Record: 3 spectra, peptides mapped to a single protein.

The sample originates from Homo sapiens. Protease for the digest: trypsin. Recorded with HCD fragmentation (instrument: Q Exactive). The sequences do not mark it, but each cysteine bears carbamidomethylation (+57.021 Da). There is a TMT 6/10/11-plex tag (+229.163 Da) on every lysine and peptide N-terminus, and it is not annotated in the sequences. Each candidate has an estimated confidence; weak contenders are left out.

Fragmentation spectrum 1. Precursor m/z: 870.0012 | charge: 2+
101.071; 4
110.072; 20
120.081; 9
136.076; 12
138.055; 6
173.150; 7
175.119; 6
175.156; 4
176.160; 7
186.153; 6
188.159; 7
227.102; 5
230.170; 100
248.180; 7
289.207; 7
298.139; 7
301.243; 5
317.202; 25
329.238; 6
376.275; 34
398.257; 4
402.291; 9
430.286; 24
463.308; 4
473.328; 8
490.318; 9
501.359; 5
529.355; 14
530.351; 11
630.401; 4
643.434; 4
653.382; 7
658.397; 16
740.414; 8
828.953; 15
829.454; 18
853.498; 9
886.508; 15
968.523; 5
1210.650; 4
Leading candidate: SLVELDLSYNK
Est. probability: 99%
Identified fragments: imm(Y) = 136.076; intact tag = 230.170; a1 = 289.207; b1 = 317.202; y1 = 376.275; a2 = 402.291; b2 = 430.286; y2 = 490.318; a3 = 501.359; b3 = 529.355; a4 = 630.401; y3 = 653.382; b4 = 658.397; y4 = 740.414; y5 = 853.498; b6 = 886.508; y6 = 968.523; y8 = 1210.650

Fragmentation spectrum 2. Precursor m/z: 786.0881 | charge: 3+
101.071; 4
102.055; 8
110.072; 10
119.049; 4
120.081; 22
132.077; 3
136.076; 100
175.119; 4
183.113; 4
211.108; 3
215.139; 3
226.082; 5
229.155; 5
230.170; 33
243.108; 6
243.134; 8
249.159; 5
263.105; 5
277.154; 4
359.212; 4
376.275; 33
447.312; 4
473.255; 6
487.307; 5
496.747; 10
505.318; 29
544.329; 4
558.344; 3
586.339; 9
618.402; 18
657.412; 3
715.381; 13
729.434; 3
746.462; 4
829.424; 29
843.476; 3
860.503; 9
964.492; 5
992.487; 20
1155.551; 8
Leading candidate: ENLENYYLEVNQLEK
Est. probability: 99%
Identified fragments: imm(Q) = 101.071; imm(E) = 102.055; imm(Y) = 136.076; int LE-CO = 215.139; intact tag = 230.170; int NQ = 243.108; int LE = 243.134; int YL-CO = 249.159; int YL = 277.154; b1 = 359.212; y1 = 376.275; b2 = 473.255; y2-H2O = 487.307; y2 = 505.318; a3 = 558.344; b3 = 586.339; y3 = 618.402; b4 = 715.381; y4-NH3 = 729.434; y4 = 746.462; b5 = 829.424; y5-NH3 = 843.476; y5 = 860.503; a6 = 964.492; b6 = 992.487; b7 = 1155.551

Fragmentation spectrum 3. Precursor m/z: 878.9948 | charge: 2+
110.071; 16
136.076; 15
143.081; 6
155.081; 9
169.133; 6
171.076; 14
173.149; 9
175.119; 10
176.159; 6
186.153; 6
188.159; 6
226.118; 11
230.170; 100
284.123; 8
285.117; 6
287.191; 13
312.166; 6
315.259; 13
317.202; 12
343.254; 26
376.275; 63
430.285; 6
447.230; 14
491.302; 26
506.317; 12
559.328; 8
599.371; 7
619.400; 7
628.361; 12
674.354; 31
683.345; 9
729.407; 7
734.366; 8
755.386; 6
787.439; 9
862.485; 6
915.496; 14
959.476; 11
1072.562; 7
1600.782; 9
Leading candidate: SLEDLQLTHN(+0.98)K
Est. probability: 99%
Identified fragments: imm(H) = 110.071; intact tag = 230.170; b1 = 317.202; y1 = 376.275; b2 = 430.285; y2 = 491.302; b3 = 559.328; y3 = 628.361; b4 = 674.354; y4 = 729.407; b5 = 787.439; b6 = 915.496

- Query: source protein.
  Lumican (LUM, P51884).

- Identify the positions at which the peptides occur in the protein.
  SLEDLQLTHNK (138-148), SLVELDLSYNK (255-265), ENLENYYLEVNQLEK (274-288).

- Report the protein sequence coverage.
  Of the 338 residues in the protein, the peptides cover 37, or 11%.